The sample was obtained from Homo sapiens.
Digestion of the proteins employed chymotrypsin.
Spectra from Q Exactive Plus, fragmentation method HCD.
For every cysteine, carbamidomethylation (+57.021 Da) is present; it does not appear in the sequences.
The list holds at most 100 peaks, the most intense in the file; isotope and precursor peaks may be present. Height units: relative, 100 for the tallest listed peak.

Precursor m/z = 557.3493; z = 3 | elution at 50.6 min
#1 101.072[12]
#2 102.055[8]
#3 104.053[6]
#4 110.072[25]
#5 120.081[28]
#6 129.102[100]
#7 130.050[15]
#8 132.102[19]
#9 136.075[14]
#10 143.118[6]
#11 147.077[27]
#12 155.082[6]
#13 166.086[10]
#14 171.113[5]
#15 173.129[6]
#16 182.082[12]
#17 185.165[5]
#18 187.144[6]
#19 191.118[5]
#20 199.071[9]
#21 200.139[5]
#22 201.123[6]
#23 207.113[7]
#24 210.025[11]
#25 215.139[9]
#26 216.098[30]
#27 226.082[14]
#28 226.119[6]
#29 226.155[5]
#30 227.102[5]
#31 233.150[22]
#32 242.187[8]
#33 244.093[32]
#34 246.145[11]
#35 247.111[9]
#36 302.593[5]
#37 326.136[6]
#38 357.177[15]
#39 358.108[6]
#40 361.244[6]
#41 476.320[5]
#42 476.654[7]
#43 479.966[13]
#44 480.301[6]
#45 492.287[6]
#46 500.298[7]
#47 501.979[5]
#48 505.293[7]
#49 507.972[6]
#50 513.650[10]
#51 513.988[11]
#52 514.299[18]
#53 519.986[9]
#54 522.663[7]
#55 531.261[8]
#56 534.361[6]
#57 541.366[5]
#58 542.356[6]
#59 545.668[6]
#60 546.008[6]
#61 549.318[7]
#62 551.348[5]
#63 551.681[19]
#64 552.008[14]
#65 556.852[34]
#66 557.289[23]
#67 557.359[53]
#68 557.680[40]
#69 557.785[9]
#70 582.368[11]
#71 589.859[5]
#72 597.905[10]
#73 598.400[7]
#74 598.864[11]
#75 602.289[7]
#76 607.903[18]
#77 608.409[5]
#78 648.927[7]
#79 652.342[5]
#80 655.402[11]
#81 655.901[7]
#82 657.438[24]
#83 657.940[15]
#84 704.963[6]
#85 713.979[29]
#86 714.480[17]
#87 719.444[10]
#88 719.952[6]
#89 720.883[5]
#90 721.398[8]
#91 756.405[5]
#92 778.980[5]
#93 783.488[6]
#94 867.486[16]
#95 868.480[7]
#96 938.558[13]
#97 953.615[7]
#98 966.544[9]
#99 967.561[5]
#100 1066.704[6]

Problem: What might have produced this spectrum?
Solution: {"NELVKSRAAKVIKTL": "99%"}

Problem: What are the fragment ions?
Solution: 244.09 is b2, 216.10 is a2, 713.98 is y13++, 657.44 is y12++, 233.15 is y2, 551.68 is precursor-NH3+++, 132.10 is y1, 607.90 is y11++, 714.48 is y13++ isotope, 357.18 is b3, 657.94 is y12++ isotope, 226.08 is b2-H2O, 598.86 is b11++, 655.40 is b12++, 719.44 is b13++, 215.14 is y2-H2O, 102.06 is imm(E), 549.32 is b10++, 655.90 is b12++ isotope, 476.65 is y13+++ isotope, 648.93 is y12-NH3++, 361.24 is y3, 719.95 is b13++ isotope, 608.41 is y11++ isotope, 551.35 is precursor-H2O+++, 589.86 is b11-H2O++, 476.32 is y13+++